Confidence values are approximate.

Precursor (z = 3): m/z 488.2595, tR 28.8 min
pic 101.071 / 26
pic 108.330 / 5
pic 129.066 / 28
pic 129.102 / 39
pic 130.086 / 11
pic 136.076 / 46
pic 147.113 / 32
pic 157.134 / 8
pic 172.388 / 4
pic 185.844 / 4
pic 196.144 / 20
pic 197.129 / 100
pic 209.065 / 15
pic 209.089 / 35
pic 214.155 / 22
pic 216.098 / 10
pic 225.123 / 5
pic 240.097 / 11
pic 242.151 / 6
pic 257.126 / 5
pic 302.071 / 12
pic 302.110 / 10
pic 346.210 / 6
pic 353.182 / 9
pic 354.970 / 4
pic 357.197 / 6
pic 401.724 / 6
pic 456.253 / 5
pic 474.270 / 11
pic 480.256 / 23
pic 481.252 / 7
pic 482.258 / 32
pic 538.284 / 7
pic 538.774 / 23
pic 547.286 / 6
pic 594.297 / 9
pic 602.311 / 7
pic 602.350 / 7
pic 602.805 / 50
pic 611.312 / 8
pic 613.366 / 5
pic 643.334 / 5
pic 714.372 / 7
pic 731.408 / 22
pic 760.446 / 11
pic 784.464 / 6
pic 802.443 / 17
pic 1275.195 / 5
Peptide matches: {"QIQQYAEKNNVK": "99%"}
Elemental formula: C63H103N19O21
Theoretical neutral mass: 1461.7576 Da
Error: -0.6 ppm
Intensity explained: 56%
Backbone bonds with an ion: 6 of 11
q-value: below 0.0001
Protein: ATP-dependent zinc metalloprotease FtsH (ftsH, A0A3S6QMJ7)
Species: Liquorilactobacillus hordei
Neutral mass: 1461.757 Da
Residues whose order the peaks leave open: Q1-I2, Q4-Y5, E7-K8, N9-V11
Peak annotations:
* 101.071 = a1
* 129.102 = y1-H2O
* 130.086 = y1-NH3
* 136.076 = Imm-Y
* 147.113 = y1
* 214.155 = a2
* 225.123 = b2-NH3
* 242.151 = b2
* 257.126 = int(QQ)
* 353.182 = b3-NH3
* 357.197 = y6-H2O^2+
* 401.724 = y7^2+
* 474.270 = y4
* 480.256 = b4-H2O
* 482.258 = parent-H2O^3+
* 538.284 = y9-H2O^2+
* 538.774 = y9-NH3^2+
* 547.286 = y9^2+
* 602.311 = y10-H2O^2+
* 602.805 = y10-NH3^2+
* 611.312 = y10^2+
* 714.372 = y6-NH3
* 731.408 = y6
* 802.443 = y7

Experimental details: Sample details: organism: Liquorilactobacillus hordei; strain: TMW 1.1822; material: whole culture cells; treatment: none (single culture); time: 10 hour; medium: water kefir medium. The proteins had been digested by trypsin. How were the spectra acquired? On Q Exactive HF, using HCD.